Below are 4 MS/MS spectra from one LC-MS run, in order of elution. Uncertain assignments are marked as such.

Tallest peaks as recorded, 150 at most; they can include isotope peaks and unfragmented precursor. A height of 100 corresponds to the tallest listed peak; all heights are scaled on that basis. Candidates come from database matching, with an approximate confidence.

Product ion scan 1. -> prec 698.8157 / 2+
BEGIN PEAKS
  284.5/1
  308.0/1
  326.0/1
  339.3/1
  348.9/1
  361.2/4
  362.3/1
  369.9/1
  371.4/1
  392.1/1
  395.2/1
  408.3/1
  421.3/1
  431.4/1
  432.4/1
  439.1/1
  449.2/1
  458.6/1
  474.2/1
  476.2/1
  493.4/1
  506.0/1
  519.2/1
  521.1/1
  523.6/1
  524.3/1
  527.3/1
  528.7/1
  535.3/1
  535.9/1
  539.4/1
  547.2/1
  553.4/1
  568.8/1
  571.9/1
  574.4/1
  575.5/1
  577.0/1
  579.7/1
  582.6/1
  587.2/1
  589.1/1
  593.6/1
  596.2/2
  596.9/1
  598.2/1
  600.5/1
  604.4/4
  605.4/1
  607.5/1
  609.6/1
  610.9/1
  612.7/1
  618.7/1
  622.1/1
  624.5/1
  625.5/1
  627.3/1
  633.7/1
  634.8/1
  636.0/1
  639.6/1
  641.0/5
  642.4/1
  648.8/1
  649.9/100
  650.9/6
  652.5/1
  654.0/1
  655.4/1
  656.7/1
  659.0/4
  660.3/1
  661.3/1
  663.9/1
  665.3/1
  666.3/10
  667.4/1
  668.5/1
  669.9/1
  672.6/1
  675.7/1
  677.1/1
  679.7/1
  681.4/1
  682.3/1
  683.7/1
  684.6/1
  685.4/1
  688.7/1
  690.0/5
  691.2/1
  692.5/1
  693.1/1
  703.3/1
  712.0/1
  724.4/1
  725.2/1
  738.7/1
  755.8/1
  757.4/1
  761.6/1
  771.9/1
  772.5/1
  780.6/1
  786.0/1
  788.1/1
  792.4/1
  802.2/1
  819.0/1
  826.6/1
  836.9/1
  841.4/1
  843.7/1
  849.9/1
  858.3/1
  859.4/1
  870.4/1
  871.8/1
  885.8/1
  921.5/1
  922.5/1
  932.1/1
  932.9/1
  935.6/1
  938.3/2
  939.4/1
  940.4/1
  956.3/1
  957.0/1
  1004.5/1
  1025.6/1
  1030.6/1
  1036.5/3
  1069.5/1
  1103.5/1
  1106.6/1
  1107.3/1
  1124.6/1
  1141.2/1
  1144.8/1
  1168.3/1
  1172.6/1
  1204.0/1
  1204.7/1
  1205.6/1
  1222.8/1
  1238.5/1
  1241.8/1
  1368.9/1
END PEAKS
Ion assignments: 361.2 y3, 362.3 y3+i, 649.9 precursor-H3PO4²⁺, 666.3 a3, 690.0 precursor-H2O²⁺, 938.3 b6-H3PO4, 939.4 b6-H3PO4+i, 1036.5 b6
Sequence: (+229.16)-HC(+57.02)S(+79.97)QVDSVR - 0.90
Formula: C50[13C]4H91N17[15N]O21PS
Matched intensity: 66%
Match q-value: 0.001
Precursor neutral mass: 1395.617 Da

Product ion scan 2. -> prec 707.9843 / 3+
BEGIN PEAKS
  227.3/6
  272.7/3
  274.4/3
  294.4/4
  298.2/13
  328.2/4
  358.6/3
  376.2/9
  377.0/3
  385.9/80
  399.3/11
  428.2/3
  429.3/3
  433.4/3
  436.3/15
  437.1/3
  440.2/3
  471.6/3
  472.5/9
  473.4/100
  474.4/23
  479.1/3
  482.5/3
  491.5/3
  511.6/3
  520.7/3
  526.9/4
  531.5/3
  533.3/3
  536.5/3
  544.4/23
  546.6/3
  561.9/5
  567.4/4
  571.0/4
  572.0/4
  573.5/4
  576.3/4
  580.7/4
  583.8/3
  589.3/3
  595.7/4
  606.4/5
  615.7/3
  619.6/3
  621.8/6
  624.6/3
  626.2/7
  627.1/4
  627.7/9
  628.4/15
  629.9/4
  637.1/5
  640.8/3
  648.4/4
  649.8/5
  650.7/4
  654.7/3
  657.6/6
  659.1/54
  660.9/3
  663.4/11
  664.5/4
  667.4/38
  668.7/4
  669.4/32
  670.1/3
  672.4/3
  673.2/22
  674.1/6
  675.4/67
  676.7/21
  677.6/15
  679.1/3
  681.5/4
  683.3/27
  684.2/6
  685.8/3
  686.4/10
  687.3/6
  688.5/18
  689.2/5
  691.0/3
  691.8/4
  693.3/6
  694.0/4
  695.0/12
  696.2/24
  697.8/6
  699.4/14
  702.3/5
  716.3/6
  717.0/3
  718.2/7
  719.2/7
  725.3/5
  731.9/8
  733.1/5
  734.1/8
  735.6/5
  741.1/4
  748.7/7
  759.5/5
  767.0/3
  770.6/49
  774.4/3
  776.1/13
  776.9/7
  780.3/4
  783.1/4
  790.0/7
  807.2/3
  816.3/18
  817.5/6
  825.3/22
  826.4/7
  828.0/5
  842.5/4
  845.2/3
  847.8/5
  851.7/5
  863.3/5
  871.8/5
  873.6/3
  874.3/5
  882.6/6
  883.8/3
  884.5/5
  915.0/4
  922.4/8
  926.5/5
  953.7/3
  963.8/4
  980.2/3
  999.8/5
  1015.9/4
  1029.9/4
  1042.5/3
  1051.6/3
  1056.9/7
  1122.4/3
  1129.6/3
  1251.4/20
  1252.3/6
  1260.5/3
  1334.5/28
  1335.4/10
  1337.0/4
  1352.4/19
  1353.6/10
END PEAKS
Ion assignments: 376.2 y1, 385.9 y5²⁺, 436.3 y6²⁺, 473.4 y2, 474.4 y2+i, 544.4 y3, 627.7 b10-H3PO4²⁺, 675.4 precursor-H3PO4³⁺, 676.7 b10²⁺ or b11-H3PO4²⁺, 770.6 y5, 816.3 b13-H2O²⁺, 825.3 b13²⁺ or b14-H3PO4²⁺, 1122.4 b8, 1251.4 b9, 1252.3 b9+i, 1334.5 b10-H2O, 1335.4 b10-H2O+i, 1352.4 b10, 1353.6 b10+i
Sequence: (+229.16)-TAS(+79.97)EGS(+79.97)EAETPEAPK(+229.16) - 0.90; (+229.16)-T(+79.97)ASEGS(+79.97)EAETPEAPK(+229.16) - 0.10
Too few site-determining ions to place the modification firmly.
Formula: C77[13C]8H140N18[15N]2O38P2
Matched intensity: 39%
Precursor neutral mass: 2120.931 Da

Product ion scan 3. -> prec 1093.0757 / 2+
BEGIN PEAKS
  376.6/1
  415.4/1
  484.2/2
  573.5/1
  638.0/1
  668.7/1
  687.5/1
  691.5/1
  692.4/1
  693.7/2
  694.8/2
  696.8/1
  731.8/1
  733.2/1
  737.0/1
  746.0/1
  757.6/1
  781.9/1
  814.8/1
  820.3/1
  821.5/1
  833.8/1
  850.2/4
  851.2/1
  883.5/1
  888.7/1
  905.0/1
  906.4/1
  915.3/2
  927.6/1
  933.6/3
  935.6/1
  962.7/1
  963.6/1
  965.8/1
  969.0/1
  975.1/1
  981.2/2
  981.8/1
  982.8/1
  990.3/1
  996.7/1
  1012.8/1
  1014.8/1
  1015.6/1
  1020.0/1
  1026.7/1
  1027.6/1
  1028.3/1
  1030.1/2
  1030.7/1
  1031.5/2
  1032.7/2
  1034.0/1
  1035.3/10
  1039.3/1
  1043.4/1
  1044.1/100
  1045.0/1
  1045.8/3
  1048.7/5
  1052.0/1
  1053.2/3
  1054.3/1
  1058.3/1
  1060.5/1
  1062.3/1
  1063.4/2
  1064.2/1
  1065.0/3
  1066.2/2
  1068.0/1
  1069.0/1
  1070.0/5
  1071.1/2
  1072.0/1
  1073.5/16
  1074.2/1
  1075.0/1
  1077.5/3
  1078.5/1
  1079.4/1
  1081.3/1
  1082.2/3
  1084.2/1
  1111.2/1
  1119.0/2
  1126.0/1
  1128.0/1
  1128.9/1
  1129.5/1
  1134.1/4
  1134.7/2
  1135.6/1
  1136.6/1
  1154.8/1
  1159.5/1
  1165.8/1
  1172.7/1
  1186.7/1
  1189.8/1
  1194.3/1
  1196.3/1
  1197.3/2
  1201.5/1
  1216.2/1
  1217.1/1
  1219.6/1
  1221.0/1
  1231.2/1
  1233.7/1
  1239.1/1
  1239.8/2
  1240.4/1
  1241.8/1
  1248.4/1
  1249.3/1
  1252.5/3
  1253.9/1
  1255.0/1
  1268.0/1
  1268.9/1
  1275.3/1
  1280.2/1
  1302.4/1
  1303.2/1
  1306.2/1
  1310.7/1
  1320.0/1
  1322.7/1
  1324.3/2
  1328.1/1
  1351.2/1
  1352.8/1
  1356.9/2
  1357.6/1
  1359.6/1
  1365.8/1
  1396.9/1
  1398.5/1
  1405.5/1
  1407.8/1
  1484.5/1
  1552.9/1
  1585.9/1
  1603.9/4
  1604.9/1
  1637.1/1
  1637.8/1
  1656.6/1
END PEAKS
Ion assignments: 484.2 b3-H3PO4, 933.6 y7, 1044.1 precursor-H3PO4²⁺, 1048.7 y8, 1252.5 b7, 1603.9 y11, 1604.9 y11+i
Sequence: (+229.16)-QGS(+79.97)PTK(+229.16)DIEIQFQR - 0.90
Formula: C87[13C]8H156N23[15N]2O31P
Matched intensity: 39%
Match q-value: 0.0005
Precursor neutral mass: 2184.137 Da

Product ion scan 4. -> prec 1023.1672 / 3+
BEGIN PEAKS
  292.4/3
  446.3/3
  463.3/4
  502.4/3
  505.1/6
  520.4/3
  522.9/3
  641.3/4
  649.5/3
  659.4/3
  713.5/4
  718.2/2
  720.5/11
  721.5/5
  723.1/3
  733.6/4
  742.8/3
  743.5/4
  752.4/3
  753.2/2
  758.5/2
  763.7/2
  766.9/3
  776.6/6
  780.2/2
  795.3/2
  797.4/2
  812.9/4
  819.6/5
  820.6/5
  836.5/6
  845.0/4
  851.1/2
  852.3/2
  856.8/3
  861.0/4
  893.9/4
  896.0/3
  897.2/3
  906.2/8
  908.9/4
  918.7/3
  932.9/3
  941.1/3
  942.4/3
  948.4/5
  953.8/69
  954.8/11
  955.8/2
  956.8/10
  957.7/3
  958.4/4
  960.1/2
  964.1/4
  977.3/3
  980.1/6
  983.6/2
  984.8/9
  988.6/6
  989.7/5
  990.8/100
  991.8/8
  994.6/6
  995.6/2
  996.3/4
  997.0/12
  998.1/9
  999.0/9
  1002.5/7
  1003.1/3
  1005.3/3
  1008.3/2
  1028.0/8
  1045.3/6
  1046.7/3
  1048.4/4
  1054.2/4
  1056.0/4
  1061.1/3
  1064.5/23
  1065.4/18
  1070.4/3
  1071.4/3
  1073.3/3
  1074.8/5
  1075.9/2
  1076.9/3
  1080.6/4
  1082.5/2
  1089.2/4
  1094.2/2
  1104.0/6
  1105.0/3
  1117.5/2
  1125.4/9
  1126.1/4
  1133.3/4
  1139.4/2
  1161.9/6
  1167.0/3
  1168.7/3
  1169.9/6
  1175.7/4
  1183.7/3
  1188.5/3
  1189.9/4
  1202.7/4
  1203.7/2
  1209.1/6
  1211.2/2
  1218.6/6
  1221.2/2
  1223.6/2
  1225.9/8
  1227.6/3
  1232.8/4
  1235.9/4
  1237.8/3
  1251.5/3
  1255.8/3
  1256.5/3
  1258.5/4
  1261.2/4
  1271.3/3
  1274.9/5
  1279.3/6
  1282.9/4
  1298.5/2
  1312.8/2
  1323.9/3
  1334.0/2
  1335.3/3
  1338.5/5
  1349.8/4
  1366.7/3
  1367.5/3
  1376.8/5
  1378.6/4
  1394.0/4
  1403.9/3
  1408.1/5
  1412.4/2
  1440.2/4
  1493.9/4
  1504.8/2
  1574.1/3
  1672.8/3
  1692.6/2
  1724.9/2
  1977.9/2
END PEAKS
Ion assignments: 463.3 y2, 520.4 y3, 649.5 y4, 720.5 y5, 721.5 y5+i, 953.8 y16²⁺, 956.8 y7, 957.7 y7+i, 990.8 precursor-H3PO4³⁺, 997.0 y17²⁺, 1064.5 b8-H3PO4, 1065.4 b8-H3PO4+i, 1125.4 b18²⁺ or b19-H3PO4²⁺, 1168.7 y9, 1225.9 b21-H3PO4²⁺
Sequence: (+229.16)-LEAS(+79.97)YSDSPPGEEDLLVHVAEGSK(+229.16) - 0.40; (+229.16)-LEASYS(+79.97)DSPPGEEDLLVHVAEGSK(+229.16) - 0.35; (+229.16)-LEASYSDS(+79.97)PPGEEDLLVHVAEGSK(+229.16) - 0.25
Too few site-determining ions to place the modification firmly.
Precursor neutral mass: 3066.480 Da

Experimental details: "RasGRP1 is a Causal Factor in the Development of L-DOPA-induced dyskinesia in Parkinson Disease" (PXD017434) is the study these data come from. organism=Mus musculus. The enzyme used for digestion was trypsin. Measured on Orbitrap Fusion (CID). Expect fragment mass errors of up to 0.5 m/z.